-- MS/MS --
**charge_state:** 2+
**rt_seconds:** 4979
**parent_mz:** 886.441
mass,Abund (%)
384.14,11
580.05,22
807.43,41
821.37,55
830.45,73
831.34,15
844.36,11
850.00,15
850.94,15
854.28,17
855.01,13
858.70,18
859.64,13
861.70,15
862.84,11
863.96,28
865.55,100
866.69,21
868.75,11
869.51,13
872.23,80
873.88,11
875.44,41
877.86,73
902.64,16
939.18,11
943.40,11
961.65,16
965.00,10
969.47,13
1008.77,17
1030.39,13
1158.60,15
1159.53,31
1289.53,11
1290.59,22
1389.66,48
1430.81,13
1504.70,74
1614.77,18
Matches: {"(tmt)-ITEQEAQEMVDHL": "unlikely"}
Neutral mass: 1770.867 Da
Peak labels: precursor-H2O++ 877.86; b5 830.45; b12++ 821.37; y7-NH3 854.28; b8 1158.60; b5 iso1 831.34; b9 1289.53; y3 384.14

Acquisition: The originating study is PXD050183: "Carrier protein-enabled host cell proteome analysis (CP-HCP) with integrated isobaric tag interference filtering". Species of origin: Escherichia coli. Sample details: strain: DH5-alpha; material: cell lysate digest; medium: LB broth. Digestion protease: trypsin. Fragmentation by CID; spectra measured on Orbitrap Fusion. MS2 resolution: low (0.5 m/z tolerance).